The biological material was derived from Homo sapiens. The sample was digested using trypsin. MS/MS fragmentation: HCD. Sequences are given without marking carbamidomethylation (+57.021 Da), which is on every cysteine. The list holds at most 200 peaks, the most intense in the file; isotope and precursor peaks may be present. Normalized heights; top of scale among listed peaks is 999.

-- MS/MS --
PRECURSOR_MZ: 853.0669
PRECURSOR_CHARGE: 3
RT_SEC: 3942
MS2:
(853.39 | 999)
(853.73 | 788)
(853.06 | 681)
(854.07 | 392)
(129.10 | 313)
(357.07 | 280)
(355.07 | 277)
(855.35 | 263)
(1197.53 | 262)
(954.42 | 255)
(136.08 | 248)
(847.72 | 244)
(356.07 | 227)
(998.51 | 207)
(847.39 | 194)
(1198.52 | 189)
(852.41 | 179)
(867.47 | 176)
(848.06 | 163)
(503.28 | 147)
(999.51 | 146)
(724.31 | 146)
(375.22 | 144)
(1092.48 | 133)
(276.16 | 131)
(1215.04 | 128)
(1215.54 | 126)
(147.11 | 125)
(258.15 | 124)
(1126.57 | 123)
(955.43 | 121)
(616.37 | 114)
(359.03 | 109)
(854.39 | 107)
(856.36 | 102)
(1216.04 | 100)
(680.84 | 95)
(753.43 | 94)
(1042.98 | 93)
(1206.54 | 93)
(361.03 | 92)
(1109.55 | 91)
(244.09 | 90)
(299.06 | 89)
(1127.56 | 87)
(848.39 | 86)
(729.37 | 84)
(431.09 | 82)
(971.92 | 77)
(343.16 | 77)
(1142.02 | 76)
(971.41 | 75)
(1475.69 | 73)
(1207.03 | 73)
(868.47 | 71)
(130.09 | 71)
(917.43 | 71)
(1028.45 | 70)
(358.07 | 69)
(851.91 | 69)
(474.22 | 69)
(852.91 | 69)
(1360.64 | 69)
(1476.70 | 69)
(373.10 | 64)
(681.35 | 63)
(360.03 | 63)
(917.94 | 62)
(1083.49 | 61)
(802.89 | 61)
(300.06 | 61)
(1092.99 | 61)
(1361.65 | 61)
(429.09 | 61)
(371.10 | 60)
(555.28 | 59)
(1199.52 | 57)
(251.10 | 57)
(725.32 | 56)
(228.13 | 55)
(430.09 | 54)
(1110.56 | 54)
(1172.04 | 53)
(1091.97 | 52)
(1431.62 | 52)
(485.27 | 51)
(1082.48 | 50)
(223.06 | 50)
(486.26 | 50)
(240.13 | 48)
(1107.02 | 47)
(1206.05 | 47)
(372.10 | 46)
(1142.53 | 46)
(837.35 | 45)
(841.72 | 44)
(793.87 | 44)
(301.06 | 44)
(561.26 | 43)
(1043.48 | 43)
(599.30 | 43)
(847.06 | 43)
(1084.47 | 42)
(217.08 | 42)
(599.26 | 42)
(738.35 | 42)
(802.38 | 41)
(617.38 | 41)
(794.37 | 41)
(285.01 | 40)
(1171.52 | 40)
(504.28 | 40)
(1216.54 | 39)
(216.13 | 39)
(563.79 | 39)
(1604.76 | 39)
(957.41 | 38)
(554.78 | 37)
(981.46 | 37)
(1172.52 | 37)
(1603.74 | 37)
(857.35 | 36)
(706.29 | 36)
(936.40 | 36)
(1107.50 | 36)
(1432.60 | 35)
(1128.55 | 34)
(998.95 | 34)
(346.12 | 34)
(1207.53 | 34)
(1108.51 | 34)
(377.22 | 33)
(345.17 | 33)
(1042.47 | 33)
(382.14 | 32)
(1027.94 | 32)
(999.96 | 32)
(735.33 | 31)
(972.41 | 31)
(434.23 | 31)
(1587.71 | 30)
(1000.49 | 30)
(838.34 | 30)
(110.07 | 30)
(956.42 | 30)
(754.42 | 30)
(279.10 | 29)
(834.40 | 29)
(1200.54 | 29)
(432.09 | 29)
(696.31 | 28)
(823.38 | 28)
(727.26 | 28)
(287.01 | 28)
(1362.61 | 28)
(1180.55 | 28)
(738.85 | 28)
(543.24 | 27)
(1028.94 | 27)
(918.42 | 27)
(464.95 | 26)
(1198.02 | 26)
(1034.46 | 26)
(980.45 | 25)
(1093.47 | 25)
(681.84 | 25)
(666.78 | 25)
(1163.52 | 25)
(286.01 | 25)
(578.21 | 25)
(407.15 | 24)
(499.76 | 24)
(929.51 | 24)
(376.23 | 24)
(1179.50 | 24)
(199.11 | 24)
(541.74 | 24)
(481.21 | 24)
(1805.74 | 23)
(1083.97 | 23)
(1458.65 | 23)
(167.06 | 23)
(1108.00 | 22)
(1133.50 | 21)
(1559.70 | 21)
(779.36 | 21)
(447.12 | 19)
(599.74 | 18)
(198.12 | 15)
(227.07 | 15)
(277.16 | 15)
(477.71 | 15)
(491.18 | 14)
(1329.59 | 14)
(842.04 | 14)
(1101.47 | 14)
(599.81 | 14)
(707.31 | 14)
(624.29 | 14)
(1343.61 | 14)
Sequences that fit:
  KSEESYMVQDYAQMNHIQVEK: secure
Mods: none
Elemental formula: C109H169N29O38S2
Theoretical neutral mass: 2556.1625 Da
Precursor error: +6.4 ppm
Cleavages seen: 20 of 20
Organism: Homo sapiens
Neutral mass: 2556.179 Da
Fragment matches: 110.07 -> imm(H), 129.10 -> y1-H2O, 130.09 -> y1-NH3, 136.08 -> imm(Y), 147.11 -> y1, 198.12 -> b2-H2O, 199.11 -> b2-NH3, 216.13 -> b2, 217.08 -> internal-SE, 228.13 -> internal-VQ, 244.09 -> internal-QD, 251.10 -> internal-SY, 258.15 -> y2-H2O, 276.16 -> y2, 277.16 -> y2+i, 279.10 -> internal-DY, 343.16 -> internal-VQD, 345.17 -> b3, 346.12 -> internal-SEE, 375.22 -> y3, 376.23 -> y3+i, 377.22 -> y6(2+), 382.14 -> internal-SYM, 407.15 -> internal-QDY, 434.23 -> y7(2+), 474.22 -> b4, 477.71 -> b8(2+), 481.21 -> internal-SYMV, 485.27 -> y4-H2O, 486.26 -> y4-NH3, 499.76 -> y8(2+), 503.28 -> y4, 541.74 -> b9(2+), 543.24 -> b5-H2O, 554.78 -> y9-H2O(2+), 555.28 -> y9-NH3(2+), 561.26 -> b5, 563.79 -> y9(2+), 599.26 -> b10(2+), 599.30 -> y10(2+), 616.37 -> y5, 617.38 -> y5+i, 680.84 -> y11(2+), 681.35 -> y11(2+)+i, 706.29 -> b6-H2O, 707.31 -> b12-H2O(2+), 724.31 -> b6, 725.32 -> b6+i, 738.35 -> y12(2+), 738.85 -> y12(2+)+i, 753.43 -> y6, 793.87 -> y13-NH3(2+), 794.37 -> y13-NH3(2+)+i, 802.38 -> y13(2+), 837.35 -> b7-H2O, 838.34 -> b7-H2O+i, 847.06 -> precursor-H2O(3+), 847.39 -> precursor-NH3(3+), 847.72 -> precursor-NH3(3+)+i, 848.06 -> precursor-NH3(3+)+2i, 848.39 -> precursor-NH3(3+)+3i, 853.06 -> precursor(3+), 853.39 -> precursor(3+)+i, 853.73 -> precursor(3+)+2i, 855.35 -> b7, 856.36 -> b7+i, 867.47 -> y7, 868.47 -> y7+i, 917.43 -> y15(2+), 917.94 -> y15(2+)+i, 936.40 -> b8-H2O, 954.42 -> b8, 955.43 -> b8+i, 971.41 -> b16(2+), 971.92 -> b16(2+)+i, 998.51 -> y8, 998.95 -> y16(2+), 999.51 -> y8+i, 1027.94 -> b17(2+), 1042.47 -> y17(2+), 1082.48 -> b9, 1083.49 -> b18-NH3(2+), 1091.97 -> b18(2+), 1092.48 -> b18(2+)+i, 1092.99 -> b18(2+)+2i, 1107.02 -> y18(2+), 1109.55 -> y9-NH3, 1110.56 -> y9-NH3+i, 1126.57 -> y9, 1171.52 -> y19(2+), 1179.50 -> b10-H2O, 1197.53 -> b10, 1198.52 -> b10+i, 1199.52 -> b10+2i, 1206.05 -> b20(2+), 1206.54 -> y20-NH3(2+), 1207.03 -> y20-NH3(2+)+i, 1207.53 -> y20-NH3(2+)+2i, 1215.04 -> y20(2+), 1215.54 -> y20(2+)+i, 1216.04 -> y20(2+)+2i, 1216.54 -> y20(2+)+3i, 1360.64 -> y11, 1361.65 -> y11+i, 1431.62 -> b12, 1458.65 -> y12-NH3, 1475.69 -> y12, 1476.70 -> y12+i, 1559.70 -> b13, 1603.74 -> y13